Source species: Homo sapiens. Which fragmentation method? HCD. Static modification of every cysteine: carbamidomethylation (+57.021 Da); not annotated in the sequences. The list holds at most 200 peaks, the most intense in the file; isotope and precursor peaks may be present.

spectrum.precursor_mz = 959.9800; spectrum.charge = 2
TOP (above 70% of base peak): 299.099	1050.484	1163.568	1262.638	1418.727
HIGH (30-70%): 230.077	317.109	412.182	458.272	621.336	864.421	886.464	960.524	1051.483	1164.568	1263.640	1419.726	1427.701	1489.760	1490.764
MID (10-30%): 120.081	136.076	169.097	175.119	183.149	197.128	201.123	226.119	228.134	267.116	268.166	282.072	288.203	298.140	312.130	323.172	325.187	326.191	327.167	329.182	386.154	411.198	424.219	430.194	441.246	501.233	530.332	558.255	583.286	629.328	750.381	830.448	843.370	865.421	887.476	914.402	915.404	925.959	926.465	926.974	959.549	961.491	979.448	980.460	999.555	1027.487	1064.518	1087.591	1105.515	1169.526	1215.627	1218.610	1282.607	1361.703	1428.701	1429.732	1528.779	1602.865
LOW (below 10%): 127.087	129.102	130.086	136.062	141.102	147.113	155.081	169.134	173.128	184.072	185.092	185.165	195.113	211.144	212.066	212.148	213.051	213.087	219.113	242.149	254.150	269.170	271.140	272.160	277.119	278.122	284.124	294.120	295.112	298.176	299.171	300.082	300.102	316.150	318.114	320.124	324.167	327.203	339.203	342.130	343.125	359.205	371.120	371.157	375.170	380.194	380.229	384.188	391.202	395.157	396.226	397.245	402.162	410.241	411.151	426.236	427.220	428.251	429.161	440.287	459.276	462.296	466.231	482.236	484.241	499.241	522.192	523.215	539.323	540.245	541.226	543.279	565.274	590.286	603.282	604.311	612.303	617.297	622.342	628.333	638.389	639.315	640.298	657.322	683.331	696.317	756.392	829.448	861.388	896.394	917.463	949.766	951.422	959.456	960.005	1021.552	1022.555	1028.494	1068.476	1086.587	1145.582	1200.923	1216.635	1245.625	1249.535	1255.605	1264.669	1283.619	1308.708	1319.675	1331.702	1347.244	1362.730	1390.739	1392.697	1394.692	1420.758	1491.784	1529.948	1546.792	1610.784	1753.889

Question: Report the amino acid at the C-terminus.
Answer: Valine (V).

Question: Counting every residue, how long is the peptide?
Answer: 18 residues in total.

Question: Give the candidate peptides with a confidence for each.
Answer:
1. NDSLAGVVIADNEYPSRV, near certain, 99%

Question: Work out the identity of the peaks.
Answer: [(458.272, "y4"), (621.336, "y5"), (750.381, "y6"), (864.421, "y7"), (979.448, "y8"), (1050.484, "y9"), (1163.568, "y10"), (1262.638, "y11"), (1361.703, "y12"), (1418.727, "y13"), (1489.760, "y14"), (230.077, "b2"), (317.109, "b3"), (430.194, "b4"), (501.233, "b5"), (558.255, "b6"), (657.322, "b7"), (756.392, "b8"), (441.246, "y4-NH3"), (604.311, "y5-NH3"), (212.066, "b2-H2O"), (213.051, "b2-NH3"), (299.099, "b3-H2O"), (300.082, "b3-NH3"), (412.182, "b4-H2O"), (540.245, "b6-H2O"), (541.226, "b6-NH3"), (639.315, "b7-H2O"), (640.298, "b7-NH3"), (629.328, "a7"), (173.128, "internal SL-CO"), (185.092, "internal PS"), (201.123, "internal SL"), (228.134, "internal AGV"), (242.149, "internal LAG"), (254.150, "internal SLA-H2O"), (272.160, "internal SLA"), (298.140, "internal DSL-H2O"), (316.150, "internal DSL"), (327.203, "internal AGVV"), (329.182, "internal SLAG"), (136.076, "imm(Y)"), (300.102, "b3-H2O isotope"), (318.114, "b3 isotope"), (459.276, "y4 isotope"), (622.342, "y5 isotope"), (865.421, "y7 isotope"), (1051.483, "y9 isotope"), (1164.568, "y10 isotope"), (1263.640, "y11 isotope"), (1419.726, "y13 isotope"), (1490.764, "y14 isotope")]

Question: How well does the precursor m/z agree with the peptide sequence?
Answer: We calculate m/z 959.9789, so the error is +1.2 ppm.

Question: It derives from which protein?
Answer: Synaptobrevin homolog YKT6 (YKT6, O15498), residues 72 to 89.